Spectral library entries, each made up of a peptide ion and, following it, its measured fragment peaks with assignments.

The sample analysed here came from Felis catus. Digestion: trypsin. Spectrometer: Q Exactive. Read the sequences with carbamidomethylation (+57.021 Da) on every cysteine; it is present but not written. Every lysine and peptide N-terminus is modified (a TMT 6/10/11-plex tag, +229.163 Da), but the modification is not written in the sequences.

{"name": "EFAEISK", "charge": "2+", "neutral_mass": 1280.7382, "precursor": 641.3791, "peaks": [[102.055, 5, "imm. E"], [110.072, 11], [120.081, 10, "imm. F"], [133.043, 5], [136.076, 5], [173.150, 4], [175.119, 6], [175.156, 5], [186.154, 6], [188.160, 9], [201.088, 2], [229.169, 5], [230.171, 100, "tag ion"], [232.141, 2], [237.170, 3], [248.181, 20], [262.151, 2], [315.260, 15], [331.218, 6, "a1"], [343.255, 32], [359.213, 10, "b1"], [376.276, 26, "y1"], [393.236, 3], [428.347, 3], [456.338, 10], [463.310, 8, "y2"], [473.328, 6], [477.325, 2], [498.809, 4], [506.287, 4, "b2"], [507.323, 3], [530.353, 4], [539.344, 2], [564.355, 6], [576.402, 5, "y3"], [577.316, 5, "b3"], [584.398, 9], [585.391, 4], [596.362, 8], [608.390, 2], [608.892, 4], [621.274, 3], [632.388, 3], [678.368, 2, "a4"], [685.445, 4], [697.408, 10], [705.441, 3, "y4"], [706.360, 10, "b4"], [776.474, 3, "y5"], [778.418, 4], [807.464, 2], [808.449, 4], [819.456, 3, "b5"], [825.470, 9], [923.537, 5, "y6"], [924.513, 2], [936.390, 3], [938.551, 8], [1052.600, 4], [1106.648, 2], [1122.674, 10], [1123.676, 15], [1125.645, 9], [1126.646, 20]]}
Est. probability: 99%

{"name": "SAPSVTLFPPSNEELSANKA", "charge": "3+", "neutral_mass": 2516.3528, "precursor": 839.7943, "peaks": [[102.056, 6, "imm. E"], [110.072, 35], [120.081, 61, "imm. F"], [133.044, 5], [136.076, 24], [173.150, 6], [175.119, 17], [175.157, 7], [188.160, 5], [197.128, 6], [226.119, 6], [230.170, 100, "tag ion"], [248.180, 25], [257.170, 5], [258.109, 6], [282.145, 7, "internal PPS"], [301.206, 23], [317.203, 14, "b1"], [323.171, 6], [331.218, 12], [360.245, 5, "a2"], [372.245, 15], [376.276, 44], [377.718, 15], [384.282, 6], [388.240, 27, "b2"], [432.264, 18], [434.258, 5], [447.314, 15, "y2"], [459.274, 15], [473.328, 6], [523.344, 14], [525.231, 12, "internal PPSNE"], [545.328, 5], [553.299, 5], [561.356, 23, "y3"], [566.796, 7], [572.322, 6, "b4"], [573.322, 37], [632.390, 17, "y4"], [636.434, 5], [654.270, 17, "internal PPSNEE"], [660.394, 5], [671.385, 15, "b5"], [674.355, 7], [692.389, 18], [702.399, 6, "y5-17"], [719.429, 27, "y5"], [720.395, 28], [721.383, 6], [726.441, 23], [727.431, 5], [734.875, 7, "y12-17^2+"], [743.388, 45, "y12^2+"], [754.431, 38, "b6-18"], [772.442, 36, "b6"], [830.459, 6], [832.509, 5, "y6"], [885.527, 32, "b7"], [1005.585, 6], [1032.599, 39, "b8"], [1033.584, 14], [1132.586, 5], [1486.773, 6]]}
Est. probability: 99%

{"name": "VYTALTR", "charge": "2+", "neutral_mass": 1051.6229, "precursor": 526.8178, "peaks": [[110.071, 6], [112.087, 13, "imm. R-17"], [115.087, 12], [116.071, 15], [120.081, 6], [133.043, 4], [136.076, 12, "imm. Y"], [144.076, 6], [146.027, 4], [158.092, 25, "y1-17"], [173.149, 4], [175.119, 100, "y1"], [175.155, 6], [183.149, 12], [188.159, 9], [211.144, 8], [226.118, 15], [229.167, 4], [230.170, 79, "tag ion"], [247.107, 5], [259.139, 21, "y2-17"], [271.177, 10], [276.166, 5, "y2"], [279.694, 4], [301.243, 18, "a1"], [303.222, 6], [318.144, 8], [325.224, 4], [329.238, 20, "b1"], [331.217, 20], [335.210, 4], [368.229, 26], [372.225, 5, "y3-17"], [376.275, 8], [385.255, 7], [416.305, 5], [444.301, 39], [460.288, 4, "y4"], [492.303, 12, "b2"], [504.332, 4], [504.805, 10], [505.323, 6], [517.816, 5, "parent-18^2+"], [549.323, 5], [561.338, 6, "y5"], [575.336, 6, "b3-18"], [593.347, 24, "b3"], [610.367, 17], [641.416, 7], [646.372, 5, "b4-18"], [664.385, 36, "b4"], [669.413, 26], [723.450, 8], [724.396, 21, "y6"], [777.470, 15, "b5"], [823.462, 7], [824.492, 9], [852.491, 4], [878.502, 7], [879.520, 6], [894.497, 6], [895.509, 32], [896.517, 52], [899.538, 11]]}
Est. probability: 99%